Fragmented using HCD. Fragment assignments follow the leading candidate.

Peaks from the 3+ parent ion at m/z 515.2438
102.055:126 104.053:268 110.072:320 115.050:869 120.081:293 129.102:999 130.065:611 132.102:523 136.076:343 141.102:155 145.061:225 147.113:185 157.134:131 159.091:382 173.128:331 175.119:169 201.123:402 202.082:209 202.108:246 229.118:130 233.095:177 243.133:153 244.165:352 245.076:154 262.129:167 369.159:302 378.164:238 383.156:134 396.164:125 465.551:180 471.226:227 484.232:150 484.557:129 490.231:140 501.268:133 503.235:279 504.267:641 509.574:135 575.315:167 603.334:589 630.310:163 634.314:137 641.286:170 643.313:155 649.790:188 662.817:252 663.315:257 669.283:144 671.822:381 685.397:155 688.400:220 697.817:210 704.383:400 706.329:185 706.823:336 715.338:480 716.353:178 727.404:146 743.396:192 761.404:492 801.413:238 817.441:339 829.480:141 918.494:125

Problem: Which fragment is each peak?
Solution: 132.102 is y1, 504.267 is y4, 603.334 is y5, 704.383 is y6, 761.404 is y7, 643.313 is y11²⁺, 671.822 is y12²⁺, 715.338 is y13²⁺, 115.050 is b2, 202.082 is b3, 243.133 is y2-H2O, 743.396 is y7-H2O, 662.817 is y12-H2O²⁺, 663.315 is y12-NH3²⁺, 706.329 is y13-H2O²⁺, 233.095 is b6-H2O²⁺, 383.156 is b8-H2O²⁺, 145.061 is GS internal, 173.128 is TV-CO internal, 201.123 is TV internal, 245.076 is DE internal, 396.164 is GSHN internal, 102.055 is imm. E, 110.072 is imm. H, 159.091 is imm. W

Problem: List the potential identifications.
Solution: GGSGSHNWGTVKDEL, probability 99%

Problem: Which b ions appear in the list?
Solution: b2 and b3.